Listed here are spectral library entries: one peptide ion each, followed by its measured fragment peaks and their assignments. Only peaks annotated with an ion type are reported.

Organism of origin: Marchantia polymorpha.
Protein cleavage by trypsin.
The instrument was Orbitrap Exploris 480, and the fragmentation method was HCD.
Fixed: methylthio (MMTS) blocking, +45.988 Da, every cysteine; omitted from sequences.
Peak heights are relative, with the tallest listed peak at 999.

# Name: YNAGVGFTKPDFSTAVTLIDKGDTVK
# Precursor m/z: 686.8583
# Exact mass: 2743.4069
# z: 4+
M/Z,I(rel),label
120.081,141,immonium F
129.102,405,y1-H2O
130.086,121,y1-NH3
136.076,999,immonium Y
147.113,184,y1
158.092,47,int NA-CO
173.128,37,int VT-CO
177.102,34,int GF-CO
183.112,84,int VT-H2O
186.087,82,int NA
201.124,44,int VT
205.097,34,int GF
212.139,34,int TK-H2O
213.086,43,int PD
228.134,83,int AGV
230.150,103,int TK
243.109,66,int NAG
250.119,76,a2
261.087,83,b2-NH3
278.113,362,b2
342.178,41,int NAGV
347.229,49,y3
349.150,39,b3
389.144,96,b4-NH3
406.174,42,b4
438.246,33,y8++
519.276,104,y5
545.310,46,y10++
594.845,45,y11++
630.366,38,y12++
647.372,131,y6
747.392,35,y21+++
762.398,163,y7
855.445,39,y16++
875.484,225,y8
903.977,128,y17++
968.023,43,y18++
988.564,128,y9
1089.614,307,y10
1120.595,36,y21++
1188.678,83,y11
1259.717,43,y12
1447.805,34,y14
//
Posterior probability: 99%

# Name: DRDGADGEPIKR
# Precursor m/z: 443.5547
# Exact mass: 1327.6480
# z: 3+
M/Z,I(rel),label
145.060,16,int DG-CO
159.076,53,int AD-CO
173.055,36,int DG
175.119,267,y1
183.149,116,int PI-CO
187.071,94,int AD
211.145,28,int PI
244.092,22,int DGA
255.109,41,b2-NH3
257.178,719,y4++
272.136,31,b2
286.187,65,y2-NH3
302.098,18,int DGE
303.213,213,y2
312.694,83,y5-H2O++
315.626,61,b6++
339.239,15,int PIK
341.205,38,y6-H2O++
350.211,29,y6++
387.162,27,b3
399.271,23,y3-NH3
416.297,264,y3
437.552,39,precursor-H2O+++
487.225,84,a5
496.323,58,y4-NH3
513.349,999,y4
515.220,255,b5
612.237,22,b6-H2O
624.383,20,y5-H2O
630.246,393,b6
642.392,26,y5
659.270,29,a7
670.245,23,b7-NH3
681.404,21,y6-H2O
687.268,582,b7
699.412,57,y6
788.314,179,a8
798.300,17,b8-H2O
814.439,20,y7
816.310,231,b8
//
Posterior probability: 99%